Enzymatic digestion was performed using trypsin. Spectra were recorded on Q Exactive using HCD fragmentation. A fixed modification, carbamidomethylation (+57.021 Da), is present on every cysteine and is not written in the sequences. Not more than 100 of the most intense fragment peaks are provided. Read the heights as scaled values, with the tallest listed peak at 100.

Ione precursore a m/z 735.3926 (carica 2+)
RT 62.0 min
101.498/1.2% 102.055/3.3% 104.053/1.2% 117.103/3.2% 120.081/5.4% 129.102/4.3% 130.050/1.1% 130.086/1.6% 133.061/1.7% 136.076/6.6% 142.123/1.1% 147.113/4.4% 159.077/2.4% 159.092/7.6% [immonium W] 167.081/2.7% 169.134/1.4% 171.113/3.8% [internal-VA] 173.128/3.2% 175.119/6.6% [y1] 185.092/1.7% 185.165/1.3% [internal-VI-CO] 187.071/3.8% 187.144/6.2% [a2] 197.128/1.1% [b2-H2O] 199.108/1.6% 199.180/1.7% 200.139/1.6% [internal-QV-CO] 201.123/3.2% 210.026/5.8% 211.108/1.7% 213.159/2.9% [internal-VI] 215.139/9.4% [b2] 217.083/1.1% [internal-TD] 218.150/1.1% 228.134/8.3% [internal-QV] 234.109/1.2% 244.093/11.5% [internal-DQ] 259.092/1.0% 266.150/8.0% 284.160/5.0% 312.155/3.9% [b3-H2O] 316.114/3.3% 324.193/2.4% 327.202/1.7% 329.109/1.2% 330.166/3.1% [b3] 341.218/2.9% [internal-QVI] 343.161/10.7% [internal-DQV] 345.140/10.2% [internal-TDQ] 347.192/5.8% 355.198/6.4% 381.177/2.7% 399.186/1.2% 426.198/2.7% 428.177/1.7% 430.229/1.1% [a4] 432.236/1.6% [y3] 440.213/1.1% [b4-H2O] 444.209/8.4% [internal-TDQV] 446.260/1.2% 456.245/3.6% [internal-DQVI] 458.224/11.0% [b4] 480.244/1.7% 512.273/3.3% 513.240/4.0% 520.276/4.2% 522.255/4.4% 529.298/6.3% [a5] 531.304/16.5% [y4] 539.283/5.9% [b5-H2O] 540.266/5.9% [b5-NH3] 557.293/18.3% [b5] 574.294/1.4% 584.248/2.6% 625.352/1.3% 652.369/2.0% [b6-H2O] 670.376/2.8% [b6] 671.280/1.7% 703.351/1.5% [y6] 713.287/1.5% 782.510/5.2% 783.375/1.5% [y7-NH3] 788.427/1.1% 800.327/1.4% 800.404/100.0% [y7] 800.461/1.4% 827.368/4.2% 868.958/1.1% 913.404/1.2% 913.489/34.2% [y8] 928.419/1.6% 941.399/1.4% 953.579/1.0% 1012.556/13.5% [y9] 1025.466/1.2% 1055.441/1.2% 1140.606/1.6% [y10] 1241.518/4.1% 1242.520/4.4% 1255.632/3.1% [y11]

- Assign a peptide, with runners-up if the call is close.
  1. LTDQVIPGDVAWR - 99%

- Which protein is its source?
  Alanine--tRNA ligase (PLOB_00031573, A0ABN8P182), residues 432 to 444.